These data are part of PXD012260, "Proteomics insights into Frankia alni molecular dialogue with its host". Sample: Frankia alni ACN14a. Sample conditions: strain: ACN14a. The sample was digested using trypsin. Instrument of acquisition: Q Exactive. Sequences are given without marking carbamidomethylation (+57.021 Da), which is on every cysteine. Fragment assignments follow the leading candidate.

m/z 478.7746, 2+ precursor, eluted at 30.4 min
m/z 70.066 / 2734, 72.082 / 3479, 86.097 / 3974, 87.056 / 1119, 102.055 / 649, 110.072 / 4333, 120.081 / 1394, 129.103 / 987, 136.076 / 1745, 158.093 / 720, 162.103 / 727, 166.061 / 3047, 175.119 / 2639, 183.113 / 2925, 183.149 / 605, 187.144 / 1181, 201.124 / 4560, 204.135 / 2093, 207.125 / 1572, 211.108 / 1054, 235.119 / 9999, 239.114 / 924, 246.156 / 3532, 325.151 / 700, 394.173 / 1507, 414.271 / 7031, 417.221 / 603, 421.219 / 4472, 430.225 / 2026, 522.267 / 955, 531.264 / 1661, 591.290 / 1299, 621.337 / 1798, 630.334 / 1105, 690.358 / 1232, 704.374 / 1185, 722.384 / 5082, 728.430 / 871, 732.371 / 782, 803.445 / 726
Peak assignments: y2+ +GK = 204.135 | y4+ +PL = 414.271 | y7+ +NSI = 728.430 | y1-H2O+ = 129.103 | b2-H2O+ = 211.108 | b3-H2O+ = 325.151 | a1+ = 102.055 | a2+ = 201.124 | P immonium = 70.066 | V immonium = 72.082 | L/I immonium = 86.097 | N immonium = 87.056
Rank 1: EVNSIPLGK
Assignment confidence: 0.90
Chemical formula: C42H73N11O14
Theoretical neutral mass: 955.5338 Da
Share of listed intensity explained: 33%
Backbone bonds with an ion: 3 of 8
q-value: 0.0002
Protein: DNA topoisomerase 1 (topA, Q0RBI4)
Protein positions: 677-685
Protein's organism: Frankia alni
Order not fixed by the main ion series: E1-V2, N3-I5, P6-L7, G8-K9
Likely also present: YGRVDVLVNNAGR/3 at m/z 478.26, with y1+ = 175.119 | y4+ = 417.221 | y5+ = 531.264 | b5+ = 591.290 | y6+ = 630.334 | b6+ = 690.358 | b7+ = 803.445